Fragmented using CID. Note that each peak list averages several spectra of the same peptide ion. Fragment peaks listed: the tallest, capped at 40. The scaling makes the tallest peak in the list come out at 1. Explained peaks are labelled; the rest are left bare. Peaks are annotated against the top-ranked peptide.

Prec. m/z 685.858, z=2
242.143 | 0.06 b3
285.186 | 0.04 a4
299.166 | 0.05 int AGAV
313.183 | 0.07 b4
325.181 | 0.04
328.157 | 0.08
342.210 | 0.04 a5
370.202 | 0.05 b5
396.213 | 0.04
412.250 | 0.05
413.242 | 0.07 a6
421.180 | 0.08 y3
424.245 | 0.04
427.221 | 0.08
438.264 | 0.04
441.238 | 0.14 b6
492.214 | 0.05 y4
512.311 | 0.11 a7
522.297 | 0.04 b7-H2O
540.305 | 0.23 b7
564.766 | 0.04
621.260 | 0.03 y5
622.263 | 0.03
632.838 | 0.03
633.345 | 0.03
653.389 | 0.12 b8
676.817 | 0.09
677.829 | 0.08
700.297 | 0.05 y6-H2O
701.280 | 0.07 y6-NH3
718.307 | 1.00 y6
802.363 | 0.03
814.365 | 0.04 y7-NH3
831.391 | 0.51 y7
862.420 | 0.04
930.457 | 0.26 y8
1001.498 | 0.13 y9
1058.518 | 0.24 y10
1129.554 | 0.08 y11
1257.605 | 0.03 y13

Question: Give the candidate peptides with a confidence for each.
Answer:
  LGAAGAVIPEAC[Carbamidomethyl]NK | high, 99%

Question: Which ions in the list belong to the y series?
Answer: y3, y4, y5, y6, y7, y8, y9, y10, y11 and y13.

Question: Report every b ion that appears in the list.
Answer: b3, b4, b5, b6, b7 and b8.

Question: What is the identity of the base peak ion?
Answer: The ion observed at m/z 718.307 is y6. It represents the last 6 residues (PEACNK), charge 1+.